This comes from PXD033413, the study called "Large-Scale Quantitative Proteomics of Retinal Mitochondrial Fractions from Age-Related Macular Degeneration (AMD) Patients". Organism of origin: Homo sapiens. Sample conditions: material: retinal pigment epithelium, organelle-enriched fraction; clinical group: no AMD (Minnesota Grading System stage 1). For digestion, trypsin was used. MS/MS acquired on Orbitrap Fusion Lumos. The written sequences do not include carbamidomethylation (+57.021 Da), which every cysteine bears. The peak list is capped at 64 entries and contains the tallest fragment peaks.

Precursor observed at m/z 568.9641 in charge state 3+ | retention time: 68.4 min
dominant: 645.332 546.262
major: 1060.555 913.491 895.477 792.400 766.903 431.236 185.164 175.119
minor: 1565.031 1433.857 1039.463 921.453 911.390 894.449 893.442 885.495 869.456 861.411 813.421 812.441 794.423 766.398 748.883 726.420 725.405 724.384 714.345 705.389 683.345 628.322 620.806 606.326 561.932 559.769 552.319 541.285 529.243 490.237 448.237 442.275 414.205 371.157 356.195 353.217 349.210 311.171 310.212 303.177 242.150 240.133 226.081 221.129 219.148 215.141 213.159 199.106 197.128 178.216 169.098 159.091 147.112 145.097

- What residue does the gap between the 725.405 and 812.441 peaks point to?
  Taking the difference yields 87.036, in agreement with serine (S), residue mass 87.032.

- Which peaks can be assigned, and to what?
  y1 at 175.119; y2 at 303.177; y3 at 431.236; y4 at 546.262; y5 at 645.332; y6 at 792.400; y7 at 893.442; y12++ at 766.903; b4 at 442.275; b6 at 725.405; b7 at 812.441; b8 at 913.491; b9 at 1060.555; y3-NH3 at 414.205; b7-H2O at 794.423; b8-H2O at 895.477; b8-H2O++ at 448.237; a2 at 145.097; a8 at 885.495; internal-TI-H2O at 197.128; internal-TI at 215.141; imm. W at 159.091; y7 isotope at 894.449

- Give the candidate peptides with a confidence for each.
  #1 ATIRPWSTFVDQQR, 99%

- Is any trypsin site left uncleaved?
  Zero.

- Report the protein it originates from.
  Prenylated Rab acceptor protein 1 (RABAC1, Q9UI14), residues 40 to 53.